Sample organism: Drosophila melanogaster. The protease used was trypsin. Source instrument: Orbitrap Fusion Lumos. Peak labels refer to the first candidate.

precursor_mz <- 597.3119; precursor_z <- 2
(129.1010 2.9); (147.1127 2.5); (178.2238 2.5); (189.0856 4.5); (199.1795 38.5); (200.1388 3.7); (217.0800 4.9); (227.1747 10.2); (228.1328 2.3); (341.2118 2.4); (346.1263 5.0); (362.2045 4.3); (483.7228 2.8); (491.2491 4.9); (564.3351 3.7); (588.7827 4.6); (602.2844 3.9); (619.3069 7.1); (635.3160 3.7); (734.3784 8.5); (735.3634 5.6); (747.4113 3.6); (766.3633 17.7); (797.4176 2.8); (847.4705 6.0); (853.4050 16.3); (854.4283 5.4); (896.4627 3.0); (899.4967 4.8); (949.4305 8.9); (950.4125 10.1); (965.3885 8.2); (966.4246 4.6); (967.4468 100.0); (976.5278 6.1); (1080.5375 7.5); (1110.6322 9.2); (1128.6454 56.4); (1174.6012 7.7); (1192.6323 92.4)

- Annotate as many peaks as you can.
  147.1127	y1
362.2045	y3
491.2491	y4
619.3069	y5
766.3633	y6
853.4050	y7
967.4468	y8
1080.5375	y9
227.1747	b2
341.2118	b3
129.1010	y1-H2O
602.2844	y5-NH3
949.4305	y8-H2O
950.4125	y8-NH3
199.1795	a2
200.1388	internal IN-CO
228.1328	internal IN

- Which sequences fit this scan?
  1) LINSFQEQSK: 99%

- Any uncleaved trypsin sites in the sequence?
  No, none.

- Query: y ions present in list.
  y1, y3, y4, y5, y6, y7, y8 and y9.

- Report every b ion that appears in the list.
  b2 and b3.

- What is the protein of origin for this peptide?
  histone deacetylase (HDAC4, M9PHQ2), residues 61 to 70.